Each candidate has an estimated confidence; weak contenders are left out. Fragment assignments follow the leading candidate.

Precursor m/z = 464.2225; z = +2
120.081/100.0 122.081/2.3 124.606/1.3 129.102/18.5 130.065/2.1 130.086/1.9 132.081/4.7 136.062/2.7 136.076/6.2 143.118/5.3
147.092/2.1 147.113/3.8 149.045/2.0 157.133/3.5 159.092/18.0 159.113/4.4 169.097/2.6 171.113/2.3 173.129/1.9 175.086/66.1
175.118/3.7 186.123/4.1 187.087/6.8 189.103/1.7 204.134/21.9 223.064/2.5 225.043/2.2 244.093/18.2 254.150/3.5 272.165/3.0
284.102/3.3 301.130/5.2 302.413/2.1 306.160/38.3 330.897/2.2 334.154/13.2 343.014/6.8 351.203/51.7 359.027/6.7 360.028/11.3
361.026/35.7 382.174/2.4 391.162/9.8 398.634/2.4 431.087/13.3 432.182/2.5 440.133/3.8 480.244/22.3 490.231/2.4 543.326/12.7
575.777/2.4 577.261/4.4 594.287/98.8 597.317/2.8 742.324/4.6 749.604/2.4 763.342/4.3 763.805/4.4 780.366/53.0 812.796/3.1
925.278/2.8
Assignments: 147.11 (y1 +K), 204.13 (y2 +G), 351.20 (y3 +F), 480.24 (y4 +E), 594.29 (y5 +N), 780.37 (y6 +W), 334.15 (b2 +FW), 129.10 (y1-H2O), 130.09 (y1-NH3), 186.12 (y2-H2O), 577.26 (y5-NH3), 763.34 (y6-NH3), 382.17 (y6-NH3^2+), 306.16 (a2), 244.09 (int. NE), 301.13 (int. WN), 391.16 (int. NEF), 120.08 (imm(F)), 159.09 (imm(W))
Interpretation: FWNEFGK (secure)
Modified residues: none
Chemical formula: C46H58N10O11
Bonds covered: 6 of 6
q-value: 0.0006
Neutral mass: 926.430 Da
Residues the ladder does not order: none

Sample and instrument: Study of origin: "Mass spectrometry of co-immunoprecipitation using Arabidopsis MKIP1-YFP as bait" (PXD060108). The sample is from Arabidopsis thaliana. Soluble leaf proteins immunoprecipitated with anti-YFP µMACS beads; TCA precipitation, microwave trypsin digestion, optional Phoenix cleanup; nanoAcquity C18 90-min gradient, Q Exactive DDA top12 HCD; MaxQuant. Sample conditions: strain: Col-0; extract: anti-YFP co-immunoprecipitate. The enzyme used for digestion was trypsin. Source instrument: Q Exactive. Fragments with a clear isotope pattern were recalculated as singly charged ions.